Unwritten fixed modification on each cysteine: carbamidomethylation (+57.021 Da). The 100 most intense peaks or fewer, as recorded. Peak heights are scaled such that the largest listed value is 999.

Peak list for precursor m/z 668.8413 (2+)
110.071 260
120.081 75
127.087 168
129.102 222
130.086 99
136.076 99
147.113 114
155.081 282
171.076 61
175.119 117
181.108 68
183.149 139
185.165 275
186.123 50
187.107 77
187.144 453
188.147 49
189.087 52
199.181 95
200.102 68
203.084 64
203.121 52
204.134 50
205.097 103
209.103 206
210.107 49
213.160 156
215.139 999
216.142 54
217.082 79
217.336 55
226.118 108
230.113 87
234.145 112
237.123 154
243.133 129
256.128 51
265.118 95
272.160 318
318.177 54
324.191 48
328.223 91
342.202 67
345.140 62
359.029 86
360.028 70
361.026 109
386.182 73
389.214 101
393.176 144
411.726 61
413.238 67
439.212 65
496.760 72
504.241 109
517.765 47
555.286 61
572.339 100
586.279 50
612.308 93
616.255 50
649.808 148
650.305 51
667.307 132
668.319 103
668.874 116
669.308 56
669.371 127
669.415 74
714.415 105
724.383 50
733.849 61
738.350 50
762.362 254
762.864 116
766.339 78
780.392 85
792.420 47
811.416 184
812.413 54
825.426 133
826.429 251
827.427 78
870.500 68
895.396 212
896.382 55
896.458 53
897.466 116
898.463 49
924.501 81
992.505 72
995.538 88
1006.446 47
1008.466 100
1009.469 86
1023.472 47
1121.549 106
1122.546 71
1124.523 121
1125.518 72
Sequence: VLTQDLYDANGK, probability 0.90
Modified residues: none; Elemental formula: C58H93N15O21; Theoretical neutral mass: 1335.6670 Da; Mass error: +0.7 ppm; Backbone bonds with an ion: 8 of 11; Protein's organism: Phaffia rhodozyma; Measured neutral mass: 1335.668 Da
Fragment assignments: 147.113 is y1+, 204.134 is y2+, 318.177 is y3+, 389.214 is y4+, 504.241 is y5+, 780.392 is y7+, 1023.472 is y9+, 1124.523 is y10+, 213.160 is b2+, 129.102 is y1-H2O+, 130.086 is y1-NH3+, 186.123 is y2-H2O+, 187.107 is y2-NH3+, 1006.446 is y9-NH3+, 185.165 is a2+, 136.076 is imm. Y, 1125.518 is y10+ isotope

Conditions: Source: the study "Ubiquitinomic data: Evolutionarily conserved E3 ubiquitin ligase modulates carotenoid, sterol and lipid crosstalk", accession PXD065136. Species sampled: Phaffia rhodozyma. Conditions of this sample: strain: CBS 6938; genotype: wild type; material: cells; time: 12 h culture; extract: K-ε-GG ubiquitin remnant peptide enrichment. Cleaved with trypsin. Precursors were fragmented using HCD; instrument: Q Exactive HF-X.